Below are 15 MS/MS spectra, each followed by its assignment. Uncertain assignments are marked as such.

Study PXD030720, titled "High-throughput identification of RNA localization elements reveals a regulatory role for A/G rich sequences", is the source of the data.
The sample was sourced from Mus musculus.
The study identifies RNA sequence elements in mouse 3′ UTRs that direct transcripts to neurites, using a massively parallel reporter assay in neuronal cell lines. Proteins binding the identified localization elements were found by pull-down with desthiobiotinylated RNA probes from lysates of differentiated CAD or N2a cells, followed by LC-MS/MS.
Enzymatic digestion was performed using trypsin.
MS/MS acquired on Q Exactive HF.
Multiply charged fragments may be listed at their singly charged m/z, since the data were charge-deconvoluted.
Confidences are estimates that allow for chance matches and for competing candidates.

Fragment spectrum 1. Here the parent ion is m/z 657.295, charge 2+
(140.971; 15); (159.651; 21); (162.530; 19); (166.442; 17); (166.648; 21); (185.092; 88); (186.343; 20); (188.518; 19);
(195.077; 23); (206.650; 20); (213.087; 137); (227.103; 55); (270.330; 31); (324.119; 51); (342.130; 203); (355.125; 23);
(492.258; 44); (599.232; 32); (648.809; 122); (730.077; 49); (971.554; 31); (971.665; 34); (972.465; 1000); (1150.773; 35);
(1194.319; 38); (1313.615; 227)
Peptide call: DPEPEQEDQVK
Confidence in the match: 60%
Matched peaks: 972.465 y8; 213.087 b2; 342.130 b3; 195.077 b2-H2O; 324.119 b3-H2O; 185.092 a2; 227.103 int(PE); 599.232 int(PEQED)

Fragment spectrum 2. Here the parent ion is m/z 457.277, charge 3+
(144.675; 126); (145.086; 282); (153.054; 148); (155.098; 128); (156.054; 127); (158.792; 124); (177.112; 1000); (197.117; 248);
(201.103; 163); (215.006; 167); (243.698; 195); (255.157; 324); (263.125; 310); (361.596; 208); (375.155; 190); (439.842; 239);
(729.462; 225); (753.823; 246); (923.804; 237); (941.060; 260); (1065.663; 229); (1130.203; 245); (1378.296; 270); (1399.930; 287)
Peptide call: DVKGQIKNLVQK
Confidence in the match: 60%
Matched peaks: 729.462 y6

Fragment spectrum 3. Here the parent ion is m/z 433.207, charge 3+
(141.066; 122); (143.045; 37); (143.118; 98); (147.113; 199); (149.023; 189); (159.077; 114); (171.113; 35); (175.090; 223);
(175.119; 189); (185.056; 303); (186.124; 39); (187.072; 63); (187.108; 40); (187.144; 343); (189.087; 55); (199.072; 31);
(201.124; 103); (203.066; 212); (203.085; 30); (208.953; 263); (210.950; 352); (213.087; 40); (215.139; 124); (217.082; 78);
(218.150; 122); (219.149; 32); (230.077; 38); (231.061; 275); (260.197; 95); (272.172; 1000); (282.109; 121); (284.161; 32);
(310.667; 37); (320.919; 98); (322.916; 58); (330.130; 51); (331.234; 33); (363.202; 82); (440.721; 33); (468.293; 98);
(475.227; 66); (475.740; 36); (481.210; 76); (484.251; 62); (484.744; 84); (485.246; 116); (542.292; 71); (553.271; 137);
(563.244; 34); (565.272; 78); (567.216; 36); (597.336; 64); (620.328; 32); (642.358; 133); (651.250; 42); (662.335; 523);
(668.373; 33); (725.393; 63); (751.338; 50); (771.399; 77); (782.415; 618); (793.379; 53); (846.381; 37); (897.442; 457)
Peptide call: DDVADGGAEHIAK
Confidence in the match: 99%
PTMs: none
Molecular formula: C53H84N16O22
Theoretical neutral mass: 1296.5946 Da
Share of listed intensity explained: 30%
Matched peaks: 147.113 y1; 218.150 y2; 331.234 y3; 468.293 y4; 597.336 y5; 668.373 y6; 725.393 y7; 363.202 y7 2+; 782.415 y8; 897.442 y9; 484.744 y10 2+; 231.061 b2; 330.130 b3; 201.124 y2-NH3; 475.740 y10-H2O 2+; 203.066 a2; 230.077 int(DGG)

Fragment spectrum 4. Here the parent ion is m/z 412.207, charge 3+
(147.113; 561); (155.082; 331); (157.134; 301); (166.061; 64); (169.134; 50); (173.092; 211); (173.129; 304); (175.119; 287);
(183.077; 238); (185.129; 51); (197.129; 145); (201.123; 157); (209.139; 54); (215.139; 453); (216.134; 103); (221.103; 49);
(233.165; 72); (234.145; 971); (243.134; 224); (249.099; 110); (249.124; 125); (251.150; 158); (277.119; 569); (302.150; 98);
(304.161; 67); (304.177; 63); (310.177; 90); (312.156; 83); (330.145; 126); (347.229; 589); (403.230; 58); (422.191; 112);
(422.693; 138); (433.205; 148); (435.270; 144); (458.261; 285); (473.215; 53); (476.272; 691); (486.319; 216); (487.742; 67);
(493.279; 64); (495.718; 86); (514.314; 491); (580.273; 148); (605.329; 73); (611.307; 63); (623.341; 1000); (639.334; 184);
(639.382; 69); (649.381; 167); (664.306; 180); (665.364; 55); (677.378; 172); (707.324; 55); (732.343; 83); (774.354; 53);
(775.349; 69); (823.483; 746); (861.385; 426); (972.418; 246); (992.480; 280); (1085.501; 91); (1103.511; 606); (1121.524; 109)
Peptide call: LESLQHHEEL
Confidence in the match: 99%
PTMs: none
Molecular formula: C53H83N15O19
Theoretical neutral mass: 1233.5990 Da
Share of listed intensity explained: 15%
Matched peaks: 664.306 y5; 992.480 y8; 1121.524 y9; 243.134 b2; 487.742 b8 2+; 1103.511 b9; 774.354 y6-H2O; 312.156 b3-H2O; 1085.501 b9-H2O; 215.139 a2

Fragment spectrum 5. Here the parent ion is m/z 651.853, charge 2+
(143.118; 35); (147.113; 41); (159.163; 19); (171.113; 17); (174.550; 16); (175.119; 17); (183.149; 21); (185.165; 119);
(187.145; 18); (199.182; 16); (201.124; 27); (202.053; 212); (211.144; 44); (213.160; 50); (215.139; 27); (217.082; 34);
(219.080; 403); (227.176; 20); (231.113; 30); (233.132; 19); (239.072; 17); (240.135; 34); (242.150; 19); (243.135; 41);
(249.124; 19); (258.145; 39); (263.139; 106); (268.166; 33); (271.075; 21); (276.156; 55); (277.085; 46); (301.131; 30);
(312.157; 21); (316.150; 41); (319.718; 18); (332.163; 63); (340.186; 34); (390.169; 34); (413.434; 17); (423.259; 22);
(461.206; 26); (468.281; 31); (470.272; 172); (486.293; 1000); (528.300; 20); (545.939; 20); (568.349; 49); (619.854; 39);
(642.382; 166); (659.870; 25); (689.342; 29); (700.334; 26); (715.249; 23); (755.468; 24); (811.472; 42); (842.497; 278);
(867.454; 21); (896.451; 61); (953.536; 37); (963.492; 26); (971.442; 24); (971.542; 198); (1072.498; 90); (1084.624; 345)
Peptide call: AM[Oxidation]LESIGVPLEK
Confidence in the match: 99%
PTMs: oxidation on M2
Molecular formula: C57H99N13O19S
Theoretical neutral mass: 1301.6901 Da
Share of listed intensity explained: 68%
Matched peaks: 147.113 y1; 276.156 y2; 486.293 y4; 642.382 y6; 755.468 y7; 842.497 y8; 971.542 y9; 1084.624 y10; 219.080 b2; 332.163 b3; 461.206 b4; 258.145 y2-H2O; 468.281 y4-H2O; 953.536 y9-H2O; 268.166 b3-CH4SO; 700.334 b7-H2O; 896.451 b9-H2O; 619.854 precursor-CH4SO 2+; 143.118 int(IG-CO); 171.113 int(IG); 183.149 int(PL-CO); 201.124 int(SI); 211.144 int(PL); 215.139 int(LE-CO); 217.082 int(ES); 243.135 int(LE); 340.186 int(PLE); 390.169 int(M[Oxidation]LE)

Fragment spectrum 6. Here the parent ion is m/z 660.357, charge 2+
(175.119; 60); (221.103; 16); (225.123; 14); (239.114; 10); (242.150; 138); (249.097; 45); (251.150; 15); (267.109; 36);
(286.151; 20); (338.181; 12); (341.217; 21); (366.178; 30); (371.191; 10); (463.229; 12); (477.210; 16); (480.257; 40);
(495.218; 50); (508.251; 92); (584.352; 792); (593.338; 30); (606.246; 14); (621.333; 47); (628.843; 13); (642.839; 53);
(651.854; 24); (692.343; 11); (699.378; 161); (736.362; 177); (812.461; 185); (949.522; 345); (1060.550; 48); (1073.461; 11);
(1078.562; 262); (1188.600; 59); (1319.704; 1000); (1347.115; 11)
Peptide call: LQEHLDPALQR
Confidence in the match: 99%
PTMs: none
Molecular formula: C57H94N18O18
Theoretical neutral mass: 1318.6993 Da
Share of listed intensity explained: 95%
Matched peaks: 175.119 y1; 584.352 y5; 699.378 y6; 812.461 y7; 949.522 y8; 1078.562 y9; 242.150 b2; 371.191 b3; 508.251 b4; 621.333 b5; 736.362 b6; 286.151 y2-NH3; 1060.550 y9-H2O; 1188.600 y10-H2O; 225.123 b2-NH3; 480.257 a4; 593.338 a5; 1319.704 precursor; 239.114 int(EH-CO); 249.097 int(EH-H2O); 251.150 int(HL); 267.109 int(EH); 366.178 int(HLD); 463.229 int(HLDP); 495.218 int(EHLD)

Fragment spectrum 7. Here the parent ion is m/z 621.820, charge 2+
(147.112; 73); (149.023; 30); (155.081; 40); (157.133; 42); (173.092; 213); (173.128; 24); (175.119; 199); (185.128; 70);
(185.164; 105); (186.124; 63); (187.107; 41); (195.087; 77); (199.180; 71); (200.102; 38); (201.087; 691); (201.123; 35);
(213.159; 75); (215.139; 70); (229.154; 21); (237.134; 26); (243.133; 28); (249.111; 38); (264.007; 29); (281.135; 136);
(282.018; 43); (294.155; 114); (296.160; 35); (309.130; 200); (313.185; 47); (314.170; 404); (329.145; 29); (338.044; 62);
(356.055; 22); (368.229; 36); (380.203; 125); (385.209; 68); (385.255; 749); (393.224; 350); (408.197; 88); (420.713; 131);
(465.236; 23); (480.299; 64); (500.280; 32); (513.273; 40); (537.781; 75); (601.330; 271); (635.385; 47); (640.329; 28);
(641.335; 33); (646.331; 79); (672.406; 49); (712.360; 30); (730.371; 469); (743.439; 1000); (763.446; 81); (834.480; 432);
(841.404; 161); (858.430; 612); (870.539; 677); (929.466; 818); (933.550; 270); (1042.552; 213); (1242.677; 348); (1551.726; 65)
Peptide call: AELAQETDPLR
Confidence in the match: 99%
PTMs: none
Molecular formula: C52H87N15O20
Theoretical neutral mass: 1241.6252 Da
Share of listed intensity explained: 51%
Matched peaks: 175.119 y1; 385.255 y3; 500.280 y4; 601.330 y5; 730.371 y6; 858.430 y7; 929.466 y8; 465.236 y8 2+; 1042.552 y9; 201.087 b2; 314.170 b3; 385.209 b4; 368.229 y3-NH3; 712.360 y6-H2O; 841.404 y7-NH3; 420.713 y7-H2O 2+; 296.160 b3-H2O; 173.092 a2; 157.133 int(LA-CO); 185.128 int(LA); 200.102 int(AQ); 215.139 int(EL-CO); 243.133 int(EL); 313.185 int(LAQ); 329.145 int(AQE)

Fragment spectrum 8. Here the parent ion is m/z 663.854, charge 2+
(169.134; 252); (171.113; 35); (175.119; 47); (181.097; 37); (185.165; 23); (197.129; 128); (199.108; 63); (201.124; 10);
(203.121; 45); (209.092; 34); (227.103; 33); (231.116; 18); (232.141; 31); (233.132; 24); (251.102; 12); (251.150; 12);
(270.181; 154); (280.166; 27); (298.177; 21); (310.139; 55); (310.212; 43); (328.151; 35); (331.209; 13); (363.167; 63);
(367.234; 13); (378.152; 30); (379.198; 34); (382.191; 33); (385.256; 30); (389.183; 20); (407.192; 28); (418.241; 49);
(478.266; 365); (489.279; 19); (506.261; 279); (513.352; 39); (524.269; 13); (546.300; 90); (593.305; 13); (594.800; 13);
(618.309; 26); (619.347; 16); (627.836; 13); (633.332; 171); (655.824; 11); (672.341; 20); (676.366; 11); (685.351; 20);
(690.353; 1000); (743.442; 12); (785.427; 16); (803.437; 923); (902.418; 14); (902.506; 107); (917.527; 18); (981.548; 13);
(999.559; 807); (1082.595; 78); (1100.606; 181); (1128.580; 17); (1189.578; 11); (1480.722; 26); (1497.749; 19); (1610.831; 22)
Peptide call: EPTPVLGSGASVGR
Confidence in the match: 99%
PTMs: none
Molecular formula: C56H95N17O20
Theoretical neutral mass: 1325.6939 Da
Share of listed intensity explained: 82%
Matched peaks: 175.119 y1; 232.141 y2; 331.209 y3; 418.241 y4; 489.279 y5; 546.300 y6; 633.332 y7; 690.353 y8; 803.437 y9; 902.506 y10; 999.559 y11; 1100.606 y12; 227.103 b2; 328.151 b3; 524.269 b5; 672.341 y8-H2O; 785.427 y9-H2O; 981.548 y11-H2O; 1082.595 y12-H2O; 209.092 b2-H2O; 310.139 b3-H2O; 407.192 b4-H2O; 506.261 b5-H2O; 619.347 b6-H2O; 676.366 b7-H2O; 199.108 a2; 169.134 int(PV-CO); 171.113 int(LG); 197.129 int(PV); 270.181 int(VLG); 280.166 int(TPV-H2O); 298.177 int(TPV); 310.212 int(PVL); 367.234 int(PVLG)

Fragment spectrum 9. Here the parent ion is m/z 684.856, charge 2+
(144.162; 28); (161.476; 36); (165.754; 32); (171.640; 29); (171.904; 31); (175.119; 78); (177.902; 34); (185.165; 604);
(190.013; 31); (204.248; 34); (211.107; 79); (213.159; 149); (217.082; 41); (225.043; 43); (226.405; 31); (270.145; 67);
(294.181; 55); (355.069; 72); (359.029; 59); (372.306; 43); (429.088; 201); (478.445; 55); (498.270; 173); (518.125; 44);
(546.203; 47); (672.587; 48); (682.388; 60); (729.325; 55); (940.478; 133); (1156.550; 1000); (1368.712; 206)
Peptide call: LVSEEEALGFFK
Confidence in the match: 90%
PTMs: none
Molecular formula: C64H97N13O20
Theoretical neutral mass: 1367.6973 Da
Share of listed intensity explained: 62%
Matched peaks: 294.181 y2; 498.270 y4; 682.388 y6; 940.478 y8; 1156.550 y10; 213.159 b2; 185.165 a2; 217.082 int(SE)

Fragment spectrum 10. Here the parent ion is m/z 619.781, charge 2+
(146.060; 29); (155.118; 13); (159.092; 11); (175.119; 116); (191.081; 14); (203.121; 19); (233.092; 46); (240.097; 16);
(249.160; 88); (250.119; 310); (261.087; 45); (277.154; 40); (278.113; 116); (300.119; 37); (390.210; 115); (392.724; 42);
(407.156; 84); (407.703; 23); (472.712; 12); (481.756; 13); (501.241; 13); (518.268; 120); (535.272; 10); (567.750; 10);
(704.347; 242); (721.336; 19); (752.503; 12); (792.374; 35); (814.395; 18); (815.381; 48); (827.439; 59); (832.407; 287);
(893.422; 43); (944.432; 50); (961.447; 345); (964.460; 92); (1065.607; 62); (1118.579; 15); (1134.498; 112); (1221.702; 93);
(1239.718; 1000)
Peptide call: NYEQWQSQR
Confidence in the match: 99%
PTMs: none
Molecular formula: C53H75N17O18
Theoretical neutral mass: 1237.5476 Da
Share of listed intensity explained: 49%
Matched peaks: 175.119 y1; 390.210 y3; 518.268 y4; 704.347 y5; 832.407 y6; 961.447 y7; 278.113 b2; 407.156 b3; 501.241 y4-NH3; 814.395 y6-H2O; 815.381 y6-NH3; 407.703 y6-H2O 2+; 472.712 y7-NH3 2+; 261.087 b2-NH3; 250.119 a2; 159.092 imm(W)

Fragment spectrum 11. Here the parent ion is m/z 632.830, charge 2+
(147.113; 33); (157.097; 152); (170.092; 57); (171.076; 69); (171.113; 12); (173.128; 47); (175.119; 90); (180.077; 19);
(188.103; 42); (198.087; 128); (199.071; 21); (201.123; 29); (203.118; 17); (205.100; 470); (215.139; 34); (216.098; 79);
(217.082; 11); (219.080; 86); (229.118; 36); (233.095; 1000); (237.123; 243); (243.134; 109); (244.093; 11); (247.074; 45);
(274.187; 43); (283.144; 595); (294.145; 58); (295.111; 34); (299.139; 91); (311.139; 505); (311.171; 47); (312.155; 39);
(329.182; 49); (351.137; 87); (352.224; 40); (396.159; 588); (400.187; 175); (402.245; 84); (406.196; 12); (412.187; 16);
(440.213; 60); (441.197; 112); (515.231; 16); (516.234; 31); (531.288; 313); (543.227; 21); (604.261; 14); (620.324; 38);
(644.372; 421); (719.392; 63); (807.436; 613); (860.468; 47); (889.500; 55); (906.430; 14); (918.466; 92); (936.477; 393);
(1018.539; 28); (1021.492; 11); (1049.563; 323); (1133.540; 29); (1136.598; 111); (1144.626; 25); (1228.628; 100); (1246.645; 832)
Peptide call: QSLEYLEQVR
Confidence in the match: 99%
PTMs: none
Molecular formula: C55H89N15O19
Theoretical neutral mass: 1263.6459 Da
Share of listed intensity explained: 34%
Matched peaks: 175.119 y1; 274.187 y2; 402.245 y3; 531.288 y4; 644.372 y5; 807.436 y6; 936.477 y7; 1049.563 y8; 1136.598 y9; 216.098 b2; 329.182 b3; 918.466 y7-H2O; 198.087 b2-H2O; 199.071 b2-NH3; 311.171 b3-H2O; 312.155 b3-NH3; 440.213 b4-H2O; 441.197 b4-NH3; 604.261 b5-NH3; 188.103 a2; 406.196 int(LEY)

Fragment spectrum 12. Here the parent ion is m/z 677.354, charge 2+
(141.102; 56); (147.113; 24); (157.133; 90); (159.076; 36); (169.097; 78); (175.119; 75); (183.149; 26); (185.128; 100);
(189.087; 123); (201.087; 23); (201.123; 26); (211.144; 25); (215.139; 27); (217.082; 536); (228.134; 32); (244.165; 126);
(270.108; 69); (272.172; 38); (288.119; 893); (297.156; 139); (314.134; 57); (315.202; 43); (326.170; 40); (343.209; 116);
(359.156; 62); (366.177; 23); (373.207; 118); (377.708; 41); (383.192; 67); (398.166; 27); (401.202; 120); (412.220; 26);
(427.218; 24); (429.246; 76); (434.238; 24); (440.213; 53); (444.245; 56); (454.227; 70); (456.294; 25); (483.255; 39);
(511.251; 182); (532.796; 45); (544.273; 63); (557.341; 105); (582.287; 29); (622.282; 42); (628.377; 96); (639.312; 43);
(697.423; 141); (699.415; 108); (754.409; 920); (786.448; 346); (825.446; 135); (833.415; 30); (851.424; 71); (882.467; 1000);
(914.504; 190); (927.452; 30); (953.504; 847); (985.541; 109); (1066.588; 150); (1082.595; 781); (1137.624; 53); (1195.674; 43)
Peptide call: SEALAGAPLDNAPK
Confidence in the match: 99%
PTMs: none
Molecular formula: C58H96N16O21
Theoretical neutral mass: 1352.6936 Da
Share of listed intensity explained: 69%
Matched peaks: 147.113 y1; 244.165 y2; 315.202 y3; 429.246 y4; 544.273 y5; 754.409 y7; 377.708 y7 2+; 825.446 y8; 882.467 y9; 953.504 y10; 1066.588 y11; 1137.624 y12; 217.082 b2; 288.119 b3; 401.202 b4; 412.220 y4-NH3; 270.108 b3-H2O; 383.192 b4-H2O; 454.227 b5-H2O; 511.251 b6-H2O; 582.287 b7-H2O; 189.087 a2; 373.207 a4; 141.102 int(AP-CO); 157.133 int(AL-CO); 169.097 int(AP); 183.149 int(PL-CO); 185.128 int(AL); 201.087 int(EA); 211.144 int(PL); 297.156 int(AGAP); 326.170 int(PLD); 398.166 int(DNAP); 440.213 int(PLDN)

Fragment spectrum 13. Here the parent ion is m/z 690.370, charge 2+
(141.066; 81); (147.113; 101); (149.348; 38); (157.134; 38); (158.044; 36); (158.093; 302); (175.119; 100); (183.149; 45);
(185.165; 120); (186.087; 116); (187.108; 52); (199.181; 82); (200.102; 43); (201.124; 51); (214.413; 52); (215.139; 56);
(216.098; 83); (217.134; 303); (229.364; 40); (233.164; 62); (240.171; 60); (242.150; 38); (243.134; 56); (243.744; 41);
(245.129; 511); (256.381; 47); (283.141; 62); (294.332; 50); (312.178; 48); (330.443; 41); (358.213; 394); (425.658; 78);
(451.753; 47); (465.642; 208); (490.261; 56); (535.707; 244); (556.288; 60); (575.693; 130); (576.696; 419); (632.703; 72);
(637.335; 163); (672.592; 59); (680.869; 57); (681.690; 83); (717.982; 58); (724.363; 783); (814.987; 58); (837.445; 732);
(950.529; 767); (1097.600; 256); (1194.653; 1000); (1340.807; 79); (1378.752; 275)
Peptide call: NAPFLLSFSVER
Confidence in the match: 99%
PTMs: none
Molecular formula: C64H98N16O18
Theoretical neutral mass: 1378.7245 Da
Share of listed intensity explained: 64%
Matched peaks: 175.119 y1; 490.261 y4; 637.335 y5; 724.363 y6; 837.445 y7; 950.529 y8; 1097.600 y9; 1194.653 y10; 186.087 b2; 283.141 b3; 158.093 a2; 187.108 int(SV); 201.124 int(LS); 217.134 int(PF-CO); 245.129 int(PF); 358.213 int(PFL)

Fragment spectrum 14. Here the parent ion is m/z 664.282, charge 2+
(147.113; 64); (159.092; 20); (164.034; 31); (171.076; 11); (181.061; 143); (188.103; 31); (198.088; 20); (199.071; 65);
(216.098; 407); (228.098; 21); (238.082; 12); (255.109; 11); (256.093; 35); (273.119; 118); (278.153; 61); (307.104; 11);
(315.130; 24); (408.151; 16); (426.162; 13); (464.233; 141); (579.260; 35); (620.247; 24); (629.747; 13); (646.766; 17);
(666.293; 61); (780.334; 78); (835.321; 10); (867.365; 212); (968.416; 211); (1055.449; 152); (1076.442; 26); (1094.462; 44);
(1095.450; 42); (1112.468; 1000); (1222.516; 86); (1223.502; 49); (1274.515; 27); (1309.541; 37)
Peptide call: SQGSTSNSDWMK
Confidence in the match: 99%
PTMs: none
Molecular formula: C53H82N16O22S
Theoretical neutral mass: 1326.5510 Da
Share of listed intensity explained: 87%
Matched peaks: 147.113 y1; 278.153 y2; 464.233 y3; 579.260 y4; 666.293 y5; 780.334 y6; 867.365 y7; 968.416 y8; 1055.449 y9; 1112.468 y10; 216.098 b2; 273.119 b3; 1094.462 y10-H2O; 1095.450 y10-NH3; 1222.516 y11-H2O; 1223.502 y11-NH3; 198.088 b2-H2O; 199.071 b2-NH3; 255.109 b3-H2O; 256.093 b3-NH3; 188.103 a2; 159.092 imm(W)

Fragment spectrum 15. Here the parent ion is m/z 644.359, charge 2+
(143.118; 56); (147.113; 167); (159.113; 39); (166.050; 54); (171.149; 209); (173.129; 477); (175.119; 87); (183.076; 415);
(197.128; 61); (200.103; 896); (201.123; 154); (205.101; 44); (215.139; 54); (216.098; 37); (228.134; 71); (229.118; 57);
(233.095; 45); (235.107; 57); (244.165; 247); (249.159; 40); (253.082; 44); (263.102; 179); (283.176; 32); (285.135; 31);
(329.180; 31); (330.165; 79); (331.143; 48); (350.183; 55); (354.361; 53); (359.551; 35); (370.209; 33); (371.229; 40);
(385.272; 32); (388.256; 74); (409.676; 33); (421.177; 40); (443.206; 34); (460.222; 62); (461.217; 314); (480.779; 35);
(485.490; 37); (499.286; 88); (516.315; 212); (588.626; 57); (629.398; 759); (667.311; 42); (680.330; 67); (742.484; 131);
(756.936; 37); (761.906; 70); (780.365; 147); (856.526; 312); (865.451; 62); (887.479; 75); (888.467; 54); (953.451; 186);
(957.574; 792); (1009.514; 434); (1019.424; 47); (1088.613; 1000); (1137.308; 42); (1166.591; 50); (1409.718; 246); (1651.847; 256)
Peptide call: AQMTNILQQIK
Confidence in the match: 99%
PTMs: none
Molecular formula: C55H98N16O17S
Theoretical neutral mass: 1286.7017 Da
Share of listed intensity explained: 54%
Matched peaks: 147.113 y1; 388.256 y3; 516.315 y4; 629.398 y5; 742.484 y6; 856.526 y7; 957.574 y8; 1088.613 y9; 200.103 b2; 331.143 b3; 371.229 y3-NH3; 499.286 y4-NH3; 183.076 b2-NH3; 205.101 int(MT-CO); 216.098 int(TN); 228.134 int(NI); 233.095 int(MT); 329.180 int(TNI); 370.209 int(LQQ); 460.222 int(MTNI)